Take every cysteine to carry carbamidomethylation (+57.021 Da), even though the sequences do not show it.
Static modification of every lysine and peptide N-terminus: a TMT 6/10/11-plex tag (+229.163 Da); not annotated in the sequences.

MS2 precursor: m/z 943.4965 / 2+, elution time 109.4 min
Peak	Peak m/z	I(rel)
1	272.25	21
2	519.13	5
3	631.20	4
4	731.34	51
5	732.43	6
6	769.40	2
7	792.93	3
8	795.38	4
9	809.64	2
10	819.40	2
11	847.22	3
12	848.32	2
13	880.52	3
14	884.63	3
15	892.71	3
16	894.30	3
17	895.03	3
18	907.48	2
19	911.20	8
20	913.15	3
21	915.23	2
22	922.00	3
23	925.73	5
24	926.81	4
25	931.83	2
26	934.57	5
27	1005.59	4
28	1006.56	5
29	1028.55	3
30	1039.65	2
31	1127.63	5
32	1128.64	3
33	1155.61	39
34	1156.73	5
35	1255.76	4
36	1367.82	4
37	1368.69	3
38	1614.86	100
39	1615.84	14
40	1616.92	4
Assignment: STTPDPSLVGAPFDPR
Probability correct: 90%
Modifications: only the fixed ones | Formula: C81[13C]4H133N20[15N]O27 | Calculated monoisotopic mass: 1884.9784 Da | Mass error: +0.0 ppm | Explained intensity: 76% | Backbone bonds with an ion: 6 of 15 | Termini: one end was not made by the enzyme | Order not fixed by the main ion series: S1-T3, P4-D5, P6-L8, G10-A11, P12-D14, P15-R16
Peaks accounted for: 272.25 -> y2, 631.20 -> y5, 1155.61 -> y11, 1367.82 -> y13, 519.13 -> b3, 731.34 -> b5, 1028.55 -> b8, 1127.63 -> b9, 1255.76 -> b11, 1614.86 -> b14, 934.57 -> precursor-H2O²⁺, 732.43 -> b5+i, 1128.64 -> b9+i, 1368.69 -> y13+i, 1615.84 -> b14+i

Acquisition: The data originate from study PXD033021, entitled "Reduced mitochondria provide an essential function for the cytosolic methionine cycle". The biological material was derived from Paratrimastix pyriformis. Experimental condition: material: cells; tmt channels: differential centrifugation subcellular fractions (LOPIT). The peptides come from proteins digested with trypsin. Tandem mass spectra were obtained on Orbitrap Fusion by means of CID fragmentation. The fragment scans are low resolution (about ±0.5 m/z).